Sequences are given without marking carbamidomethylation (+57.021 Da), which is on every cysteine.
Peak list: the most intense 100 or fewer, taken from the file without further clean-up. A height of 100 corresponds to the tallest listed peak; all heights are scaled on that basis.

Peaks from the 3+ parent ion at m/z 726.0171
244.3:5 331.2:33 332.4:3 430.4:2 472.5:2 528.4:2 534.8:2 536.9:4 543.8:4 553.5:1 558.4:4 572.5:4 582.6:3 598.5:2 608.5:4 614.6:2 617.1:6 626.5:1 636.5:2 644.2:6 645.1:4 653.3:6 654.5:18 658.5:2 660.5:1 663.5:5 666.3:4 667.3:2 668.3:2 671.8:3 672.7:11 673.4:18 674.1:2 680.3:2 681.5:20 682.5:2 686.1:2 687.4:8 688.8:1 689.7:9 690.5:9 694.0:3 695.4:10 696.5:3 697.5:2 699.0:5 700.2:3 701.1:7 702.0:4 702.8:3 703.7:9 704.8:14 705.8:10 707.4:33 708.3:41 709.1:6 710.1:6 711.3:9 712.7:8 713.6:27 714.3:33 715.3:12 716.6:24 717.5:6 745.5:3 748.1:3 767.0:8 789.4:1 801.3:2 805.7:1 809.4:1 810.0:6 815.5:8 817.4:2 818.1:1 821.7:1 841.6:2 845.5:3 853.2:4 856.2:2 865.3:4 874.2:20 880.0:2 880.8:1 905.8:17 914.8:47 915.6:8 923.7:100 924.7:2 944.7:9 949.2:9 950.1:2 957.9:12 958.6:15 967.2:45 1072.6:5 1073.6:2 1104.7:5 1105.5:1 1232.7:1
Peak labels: 331.2 is y3 +SPK, 558.4 is y5 +QV, 687.4 is y6 +E, 815.5 is y7 +Q, 944.7 is y8 +E, 1072.6 is y9 +Q, 572.5 is y10(2+) +A, 666.3 is y12(2+) +ST, 767.0 is y14(2+) +SN, 644.2 is b6, 845.5 is b8 +SN, 1104.7 is b11 +STA, 681.5 is b13(2+) +QE, 745.5 is b14(2+) +Q, 810.0 is b15(2+) +E, 874.2 is b16(2+) +Q, 923.7 is b17(2+) +V, 672.7 is b13-H2O(2+) or b13-NH3(2+), 714.3 is b7-NH3 or y13-H2O(2+), 957.9 is b18-H2O(2+) or y18-H2O(2+), 967.2 is y18(2+) or b18(2+), 1073.6 is y9 M+1, 1105.5 is b11 M+1
Peptide call: DKVEATSNSTAQEQEQVSPK [0.99]
Modified residues: none
Elemental formula: C88H146N26O38
Theoretical neutral mass: 2175.0291 Da
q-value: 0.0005
Protein: Topoisomerase 1-associated factor 2 (TOF2, Q02208)
Observed mass: 2175.029 Da
Order not fixed by the main ion series: D1-T6, S7-N8, S9-T10, S18-K20

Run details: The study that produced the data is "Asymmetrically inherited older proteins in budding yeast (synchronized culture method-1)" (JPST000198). The sample comes from Saccharomyces cerevisiae. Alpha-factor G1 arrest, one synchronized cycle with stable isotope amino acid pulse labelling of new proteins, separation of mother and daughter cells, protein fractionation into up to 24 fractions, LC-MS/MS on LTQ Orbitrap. Experimental condition: material: mother cells; treatment: alpha-factor synchronization; time: one cell cycle after G1 release; fraction: fraction 3. Digestion: trypsin. Recorded on LTQ Orbitrap. Fragment tolerance: 0.5 m/z.